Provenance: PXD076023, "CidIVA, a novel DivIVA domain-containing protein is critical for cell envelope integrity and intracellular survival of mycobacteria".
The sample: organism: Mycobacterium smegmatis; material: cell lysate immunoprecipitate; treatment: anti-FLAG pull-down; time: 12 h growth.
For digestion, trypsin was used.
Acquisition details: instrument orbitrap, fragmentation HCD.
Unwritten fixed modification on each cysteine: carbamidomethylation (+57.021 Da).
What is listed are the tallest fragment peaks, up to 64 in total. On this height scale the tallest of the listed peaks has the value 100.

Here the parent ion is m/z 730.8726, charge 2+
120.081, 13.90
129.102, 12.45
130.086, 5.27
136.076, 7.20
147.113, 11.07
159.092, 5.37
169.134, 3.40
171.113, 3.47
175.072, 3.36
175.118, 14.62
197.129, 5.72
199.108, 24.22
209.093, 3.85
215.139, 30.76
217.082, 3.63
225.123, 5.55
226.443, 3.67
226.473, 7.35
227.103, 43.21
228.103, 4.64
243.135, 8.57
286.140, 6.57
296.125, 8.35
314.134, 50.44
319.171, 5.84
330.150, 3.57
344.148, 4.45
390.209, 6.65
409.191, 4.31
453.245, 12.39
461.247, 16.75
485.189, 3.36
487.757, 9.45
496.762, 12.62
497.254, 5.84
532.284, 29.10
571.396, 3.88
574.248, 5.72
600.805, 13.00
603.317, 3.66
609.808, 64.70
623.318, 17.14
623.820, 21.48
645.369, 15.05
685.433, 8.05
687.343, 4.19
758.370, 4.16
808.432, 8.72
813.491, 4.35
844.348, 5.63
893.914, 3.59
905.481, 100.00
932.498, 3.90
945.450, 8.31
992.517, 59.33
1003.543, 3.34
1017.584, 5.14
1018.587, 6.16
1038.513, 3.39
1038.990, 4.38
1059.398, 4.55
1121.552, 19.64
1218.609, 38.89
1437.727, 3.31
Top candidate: ELPESPYLAAASGR, 0.99
Elemental formula: C64H101N17O22; Monoisotopic mass: 1459.7307 Da; Precursor mass error: -0.0 ppm; Matched intensity: 73%; Bonds covered: 11 of 13; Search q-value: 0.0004
Fragment annotation: 175.118 y1, 319.171 y3, 390.209 y4, 461.247 y5, 532.284 y6, 645.369 y7, 808.432 y8, 905.481 y9, 453.245 y9^2, 992.517 y10, 496.762 y10^2, 1121.552 y11, 1218.609 y12, 609.808 y12^2, 243.135 b2, 487.757 y10-H2O^2, 600.805 y12-H2O^2, 225.123 b2-H2O, 215.139 a2, 199.108 int(PE-CO), 209.093 int(PE-H2O), 217.082 int(ES), 227.103 int(PE), 296.125 int(PES-H2O), 314.134 int(PES), 574.248 int(PESPY), 136.076 imm. Y